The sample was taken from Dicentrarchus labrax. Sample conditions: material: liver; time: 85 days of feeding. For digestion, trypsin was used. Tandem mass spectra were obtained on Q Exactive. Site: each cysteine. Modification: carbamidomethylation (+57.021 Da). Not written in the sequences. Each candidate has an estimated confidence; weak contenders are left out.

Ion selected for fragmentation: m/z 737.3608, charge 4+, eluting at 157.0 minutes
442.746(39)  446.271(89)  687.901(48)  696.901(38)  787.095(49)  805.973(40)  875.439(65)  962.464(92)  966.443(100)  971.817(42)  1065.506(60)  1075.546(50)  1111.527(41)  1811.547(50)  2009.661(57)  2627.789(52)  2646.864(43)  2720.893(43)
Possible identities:
  LQHHTGYEVFANFKAVNMQHFWNK (60%)
  GHSHFVSDVVISSDGQFALSGAWDGTLR via the M+1 peak (15%)
The evidence is split between these peptides.
Neutral mass: 2945.414 Da
Peak labels for the first candidate:
442.746(39) [unknown]  446.271(89) [unknown]  687.901(48) [unknown]  696.901(38) [unknown]  787.095(49) [unknown]  805.973(40) [unknown]  875.439(65) [unknown]  962.464(92) [unknown]  966.443(100) [b(8)]  971.817(42) [unknown]  1065.506(60) [b(9)]  1075.546(50) [unknown]  1111.527(41) [unknown]  1811.547(50) [unknown]  2009.661(57) [unknown]  2627.789(52) [unknown]  2646.864(43) [unknown]  2720.893(43) [unknown]